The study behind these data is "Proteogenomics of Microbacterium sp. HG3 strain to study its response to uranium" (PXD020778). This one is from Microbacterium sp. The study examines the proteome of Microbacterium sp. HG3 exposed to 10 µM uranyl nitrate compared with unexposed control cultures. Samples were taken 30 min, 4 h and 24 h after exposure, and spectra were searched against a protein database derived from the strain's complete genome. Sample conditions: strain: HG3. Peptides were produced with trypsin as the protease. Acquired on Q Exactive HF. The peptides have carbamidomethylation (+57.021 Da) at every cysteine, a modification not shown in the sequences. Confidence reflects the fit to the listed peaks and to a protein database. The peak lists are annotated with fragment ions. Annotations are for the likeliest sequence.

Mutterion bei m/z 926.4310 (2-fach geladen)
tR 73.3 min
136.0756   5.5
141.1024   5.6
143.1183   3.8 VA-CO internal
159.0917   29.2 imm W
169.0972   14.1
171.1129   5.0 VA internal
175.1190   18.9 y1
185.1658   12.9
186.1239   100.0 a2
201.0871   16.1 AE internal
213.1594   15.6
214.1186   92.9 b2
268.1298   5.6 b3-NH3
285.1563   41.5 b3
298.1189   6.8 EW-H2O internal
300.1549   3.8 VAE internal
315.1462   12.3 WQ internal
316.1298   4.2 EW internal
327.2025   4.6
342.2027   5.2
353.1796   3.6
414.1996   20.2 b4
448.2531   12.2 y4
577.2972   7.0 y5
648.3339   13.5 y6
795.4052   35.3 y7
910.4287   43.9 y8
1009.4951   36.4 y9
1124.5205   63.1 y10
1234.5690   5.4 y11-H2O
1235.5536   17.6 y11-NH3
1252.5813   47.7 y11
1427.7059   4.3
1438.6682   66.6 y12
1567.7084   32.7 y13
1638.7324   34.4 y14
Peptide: NVAEWQDVDFAETTAR
P(correct): 0.99
Modifications: none
Monoisotopic mass: 1850.8435 Da
Explained intensity: 92%
Bonds covered: 12 of 15
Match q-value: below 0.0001
Precursor neutral mass: 1850.847 Da